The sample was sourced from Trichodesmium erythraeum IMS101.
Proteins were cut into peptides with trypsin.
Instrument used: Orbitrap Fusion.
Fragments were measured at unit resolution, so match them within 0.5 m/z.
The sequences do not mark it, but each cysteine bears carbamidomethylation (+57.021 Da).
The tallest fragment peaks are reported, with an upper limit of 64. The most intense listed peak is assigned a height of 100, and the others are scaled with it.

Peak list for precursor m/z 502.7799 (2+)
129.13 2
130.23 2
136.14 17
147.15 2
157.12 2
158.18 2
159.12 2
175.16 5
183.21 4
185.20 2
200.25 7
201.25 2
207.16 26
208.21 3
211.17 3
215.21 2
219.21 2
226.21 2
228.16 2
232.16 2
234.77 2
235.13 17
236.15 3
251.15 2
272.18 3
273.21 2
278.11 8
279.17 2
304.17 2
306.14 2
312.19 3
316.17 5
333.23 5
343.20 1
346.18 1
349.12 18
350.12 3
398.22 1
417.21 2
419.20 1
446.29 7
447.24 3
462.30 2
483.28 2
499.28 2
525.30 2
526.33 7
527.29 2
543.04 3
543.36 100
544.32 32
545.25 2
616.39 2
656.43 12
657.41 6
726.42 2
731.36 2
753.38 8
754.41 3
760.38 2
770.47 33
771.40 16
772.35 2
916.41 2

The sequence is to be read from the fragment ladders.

The precursor's neutral mass is 1003.545 Da, given m/z 502.7799 and charge 2+.

y series from the C-terminal end, starting value H2O + H+ (19.018):
y1 175.16: +156.14 = R
y2 232.16: +57.00 = G
y3 333.23: +101.07 = T
y4 446.29: +113.06 = L/I
y5 543.36: +97.07 = P
y6 656.43: +113.07 = L/I
y7 770.47: +114.04 = N
From the end of the y ladder to the whole peptide (MH+): 234.08 = a gap that may be A + Y, or F + S, or H + P, or M(+15.99) + S (this step gives no order)

With a proton (1.007) as the starting point, the b ladder from the N-terminus reads:
b2 235.13: +234.12 = a gap that may be A + Y, or F + S, or H + P, or M(+15.99) + S (this step gives no order)
b3 349.12: +113.99 = N

Sequence with mass gaps: {234.12}NLPLTGR. L = Leu or Ile.

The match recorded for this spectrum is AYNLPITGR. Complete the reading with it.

234.12 Da is AY, whose residues add up to 234.100.
Calculated mass 1003.545 Da; observed 1003.545 Da.

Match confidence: near certain, 99%
Labelled peaks:
  175.16 y(1)
  232.16 y(2)
  333.23 y(3)
  446.29 y(4)
  543.36 y(5)
  272.18 y(5)^2
  656.43 y(6)
  770.47 y(7)
  235.13 b(2)
  349.12 b(3)
  316.17 y(3)-NH3
  526.33 y(5)-NH3
  753.38 y(7)-NH3
  207.16 a(2)
  136.14 imm Y
  350.12 b(3) isotope
  447.24 y(4) isotope
  527.29 y(5)-NH3 isotope
  544.32 y(5) isotope
  657.41 y(6) isotope
  754.41 y(7)-NH3 isotope
  771.40 y(7) isotope